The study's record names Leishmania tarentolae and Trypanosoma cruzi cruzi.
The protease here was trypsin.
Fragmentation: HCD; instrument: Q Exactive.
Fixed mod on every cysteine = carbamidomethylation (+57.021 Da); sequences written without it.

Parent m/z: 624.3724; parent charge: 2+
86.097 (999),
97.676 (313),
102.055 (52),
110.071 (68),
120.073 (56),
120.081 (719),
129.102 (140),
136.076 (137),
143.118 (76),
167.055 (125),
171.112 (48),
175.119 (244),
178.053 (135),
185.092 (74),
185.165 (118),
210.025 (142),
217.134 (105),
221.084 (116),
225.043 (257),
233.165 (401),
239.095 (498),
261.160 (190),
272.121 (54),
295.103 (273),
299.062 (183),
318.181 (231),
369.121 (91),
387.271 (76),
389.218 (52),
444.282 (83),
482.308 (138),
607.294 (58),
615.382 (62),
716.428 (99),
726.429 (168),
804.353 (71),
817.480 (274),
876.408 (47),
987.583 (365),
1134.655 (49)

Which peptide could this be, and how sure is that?
LFGITTLDIVR
Assignment confidence: confident

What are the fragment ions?
mz,ion
86.097,imm. L/I
120.081,imm. F
233.165,a2
987.583,y9
817.480,y7
175.119,y1
318.181,b3
261.160,b2
716.428,y6
387.271,y3
143.118,GI-CO internal
615.382,y5
1134.655,y10
171.112,GI internal

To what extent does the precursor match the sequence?
The theoretical m/z is 624.3715, which gives an error of +1.4 ppm.